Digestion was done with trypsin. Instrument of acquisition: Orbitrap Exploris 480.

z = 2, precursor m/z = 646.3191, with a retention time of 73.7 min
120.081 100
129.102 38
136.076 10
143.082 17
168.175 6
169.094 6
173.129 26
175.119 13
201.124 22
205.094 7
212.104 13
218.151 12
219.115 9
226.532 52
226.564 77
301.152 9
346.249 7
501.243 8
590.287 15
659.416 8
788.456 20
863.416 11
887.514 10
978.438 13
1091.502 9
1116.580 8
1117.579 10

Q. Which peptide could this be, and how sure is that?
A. SILDC(cam)IVDNSR, almost certain, 99%

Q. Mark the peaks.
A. {"175.119": "y1", "590.287": "y5", "863.416": "y7", "978.438": "y8", "1091.502": "y9", "201.124": "b2", "173.129": "a2"}

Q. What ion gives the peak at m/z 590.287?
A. mz=590.287; ion=y5; description=the last 5 residues (VDNSR), charge 1+

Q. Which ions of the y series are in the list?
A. y1, y5, y7, y8 and y9.